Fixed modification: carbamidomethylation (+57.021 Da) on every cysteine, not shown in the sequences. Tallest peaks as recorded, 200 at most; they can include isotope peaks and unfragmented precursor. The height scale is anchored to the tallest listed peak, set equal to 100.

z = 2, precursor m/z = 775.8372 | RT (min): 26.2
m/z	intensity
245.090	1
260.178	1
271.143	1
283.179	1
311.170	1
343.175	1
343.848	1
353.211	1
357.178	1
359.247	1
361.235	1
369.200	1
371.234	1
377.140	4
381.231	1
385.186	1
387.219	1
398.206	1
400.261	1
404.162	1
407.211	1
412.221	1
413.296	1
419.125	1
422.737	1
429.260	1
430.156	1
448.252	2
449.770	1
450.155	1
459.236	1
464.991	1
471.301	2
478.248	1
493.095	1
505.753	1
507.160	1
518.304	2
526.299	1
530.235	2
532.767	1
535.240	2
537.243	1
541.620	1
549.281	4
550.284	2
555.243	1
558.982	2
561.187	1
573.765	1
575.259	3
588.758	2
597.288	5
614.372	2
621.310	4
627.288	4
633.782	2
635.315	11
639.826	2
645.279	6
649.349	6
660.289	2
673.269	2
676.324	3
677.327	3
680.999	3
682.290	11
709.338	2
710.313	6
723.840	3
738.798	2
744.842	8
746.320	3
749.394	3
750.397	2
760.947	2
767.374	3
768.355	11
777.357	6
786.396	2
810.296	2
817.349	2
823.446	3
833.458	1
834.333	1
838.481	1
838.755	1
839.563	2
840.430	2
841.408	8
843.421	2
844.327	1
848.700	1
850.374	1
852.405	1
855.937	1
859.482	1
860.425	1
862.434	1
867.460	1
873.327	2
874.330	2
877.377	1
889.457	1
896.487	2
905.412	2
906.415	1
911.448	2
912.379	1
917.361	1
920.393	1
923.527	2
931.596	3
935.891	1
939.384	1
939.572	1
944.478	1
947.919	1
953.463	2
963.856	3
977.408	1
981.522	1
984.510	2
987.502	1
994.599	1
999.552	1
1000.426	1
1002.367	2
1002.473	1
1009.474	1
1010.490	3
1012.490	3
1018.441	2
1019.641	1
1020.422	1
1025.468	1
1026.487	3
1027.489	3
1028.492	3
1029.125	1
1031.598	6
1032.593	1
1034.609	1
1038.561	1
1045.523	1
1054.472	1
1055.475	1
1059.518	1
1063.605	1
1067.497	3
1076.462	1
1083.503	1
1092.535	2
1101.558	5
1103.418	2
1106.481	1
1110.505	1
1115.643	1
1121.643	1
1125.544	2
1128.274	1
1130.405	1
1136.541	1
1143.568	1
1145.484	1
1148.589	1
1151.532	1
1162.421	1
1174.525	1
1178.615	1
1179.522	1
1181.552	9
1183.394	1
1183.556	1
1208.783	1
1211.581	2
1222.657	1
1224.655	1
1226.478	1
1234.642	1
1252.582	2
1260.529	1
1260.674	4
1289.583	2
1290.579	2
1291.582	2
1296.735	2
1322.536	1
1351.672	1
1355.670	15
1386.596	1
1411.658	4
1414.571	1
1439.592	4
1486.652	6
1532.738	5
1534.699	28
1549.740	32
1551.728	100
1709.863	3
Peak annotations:
y4 448.252
y7 841.408
y8 1027.489
y9 1174.525
y10^2 645.279
b6 873.327
b7 1002.367
b8 1103.418
y8-18 1009.474
b2-17 245.090
b4-17 507.160
b6 M+1 874.330
y8 M+1 1028.492
Putative IDs: {"FNDM[+15.9949]WYQ[+0.9840]TSVSR": "80%"}
Observed mass: 1549.660 Da

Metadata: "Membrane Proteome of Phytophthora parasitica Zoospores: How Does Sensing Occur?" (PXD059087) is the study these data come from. The sample material stems from Phytophthora nicotianae. Experimental condition: material: zoospore cell body membrane fraction; time: zoospore stage; medium: V8 liquid medium, then 2% water agar for 7 days, zoospores released in water; extract: membrane-enriched (Mem-PER), SDS-PAGE gel band in-gel tryptic digest. Protein cleavage by trypsin. The instrument was timsTOF Pro.